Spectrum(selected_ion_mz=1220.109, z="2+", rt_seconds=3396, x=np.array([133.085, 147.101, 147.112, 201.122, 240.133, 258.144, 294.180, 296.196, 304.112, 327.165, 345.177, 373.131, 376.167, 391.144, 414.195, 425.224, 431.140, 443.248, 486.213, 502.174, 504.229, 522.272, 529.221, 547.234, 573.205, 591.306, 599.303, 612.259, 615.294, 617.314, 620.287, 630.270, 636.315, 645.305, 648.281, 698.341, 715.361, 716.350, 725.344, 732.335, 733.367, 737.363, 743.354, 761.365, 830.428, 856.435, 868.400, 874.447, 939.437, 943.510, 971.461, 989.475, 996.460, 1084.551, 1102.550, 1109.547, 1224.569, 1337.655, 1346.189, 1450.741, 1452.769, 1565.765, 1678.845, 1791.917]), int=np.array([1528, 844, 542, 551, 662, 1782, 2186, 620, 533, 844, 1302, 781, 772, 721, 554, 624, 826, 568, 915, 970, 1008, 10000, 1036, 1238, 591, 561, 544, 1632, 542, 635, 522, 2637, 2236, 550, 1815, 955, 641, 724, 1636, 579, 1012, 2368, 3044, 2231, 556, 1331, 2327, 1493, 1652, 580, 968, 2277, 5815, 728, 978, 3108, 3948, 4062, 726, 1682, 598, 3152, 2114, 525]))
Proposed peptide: SGLSSDTLLDILDLGAMTNPMFK
Confidence in the match: 0.99
Matched intensity: 80%
Cleavages seen: 19 of 22
Measured neutral mass: 2438.203 Da
Order not shown by the fragments: S1-L3, S5-D6
Ions assigned:
522.272 → y4+
996.460 → y9+
1337.655 → y12+
1224.569 → y11+
1565.765 → y14+
1109.547 → y10+
743.354 → b8-H2O+
630.270 → b7-H2O+
737.363 → y6+
868.400 → y7+
989.475 → b10+
636.315 → y5+
761.365 → b8+
294.180 → y2+
1678.845 → y15+
648.281 → b7+
258.144 → b3+
1450.741 → y13+
939.437 → y8+
874.447 → b9+
856.435 → b9-H2O+
345.177 → b4+
547.234 → b6+
529.221 → b6-H2O+
733.367 → a8+
1102.550 → b11+
971.461 → b10-H2O+
327.165 → b4-H2O+
376.167 → PMF internal
1084.551 → b11-H2O+
391.144 → SSDT internal
240.133 → b3-H2O+
425.224 → y3+
443.248 → DTLL internal
414.195 → b5-H2O+
201.122 → LS internal
147.112 → y1+
304.112 → SDT internal
1791.917 → y16+
620.287 → a7+

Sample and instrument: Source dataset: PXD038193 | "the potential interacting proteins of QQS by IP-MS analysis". The sample under study is from Arabidopsis thaliana. Conditions of this sample: material: anthers; time: flower stage 12-15; genotype: wild type; extract: anti-FLAG immunoprecipitation. Proteins were digested with trypsin. How were the spectra acquired? On LTQ, using HCD.